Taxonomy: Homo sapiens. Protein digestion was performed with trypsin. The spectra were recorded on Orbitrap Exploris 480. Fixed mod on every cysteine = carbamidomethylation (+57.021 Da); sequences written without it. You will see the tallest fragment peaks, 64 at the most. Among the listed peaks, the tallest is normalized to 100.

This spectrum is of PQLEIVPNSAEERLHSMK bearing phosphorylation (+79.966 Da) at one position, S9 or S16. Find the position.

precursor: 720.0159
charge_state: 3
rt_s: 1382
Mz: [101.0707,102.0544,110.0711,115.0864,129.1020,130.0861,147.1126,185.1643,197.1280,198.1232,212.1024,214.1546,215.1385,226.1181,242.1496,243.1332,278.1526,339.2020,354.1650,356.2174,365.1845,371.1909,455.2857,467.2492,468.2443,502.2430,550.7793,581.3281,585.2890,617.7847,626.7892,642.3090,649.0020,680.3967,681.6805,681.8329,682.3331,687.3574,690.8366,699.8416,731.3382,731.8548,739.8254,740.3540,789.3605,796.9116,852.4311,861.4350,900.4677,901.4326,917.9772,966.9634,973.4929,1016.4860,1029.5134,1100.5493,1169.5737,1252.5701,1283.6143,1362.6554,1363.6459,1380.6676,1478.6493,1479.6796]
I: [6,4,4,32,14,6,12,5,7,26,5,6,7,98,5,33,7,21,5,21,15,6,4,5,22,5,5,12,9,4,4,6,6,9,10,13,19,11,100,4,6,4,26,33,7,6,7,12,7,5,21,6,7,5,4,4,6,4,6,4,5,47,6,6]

It is S9, and not S16, that fits y3 at 365.1845, y9^2 at 550.7793 and y7 at 900.4677. The modification is placed on S9, which gives PQLEIVPNS(+79.97)AEERLHSMK.

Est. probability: 99%
Explained peaks: 690.84 is y12-H3PO4^2, 226.12 is b2, 1380.67 is y12-H3PO4, 243.13 is internal LE, 739.83 is y12^2, 198.12 is a2, 468.24 is b4, 356.22 is internal LEI, 339.20 is b3, 917.98 is y16-H3PO4^2, 365.18 is y3, 129.10 is y1-H2O, 147.11 is y1, 581.33 is b5, 861.44 is y15-H3PO4^2, 687.36 is parent-H3PO4^3, 680.40 is b6, 585.29 is y10-H3PO4^2, 278.15 is y2, 215.14 is internal LE-CO, 789.36 is y13^2, 900.47 is y7, 197.13 is internal VP, 796.91 is y14-H3PO4^2, 130.09 is y1-NH3, 1478.65 is y12, 1283.61 is y11-H3PO4, 642.31 is y11-H3PO4^2, 1169.57 is y10-H3PO4, 214.15 is internal QL-CO, 101.07 is imm. Q, 371.19 is internal QLE, 966.96 is y16^2, 212.10 is internal PN, 550.78 is y9^2, 502.24 is y4, 242.15 is internal QL, 1029.51 is y8, 1100.55 is y9, 110.07 is imm. H, 455.29 is internal LEIV, 102.05 is imm. E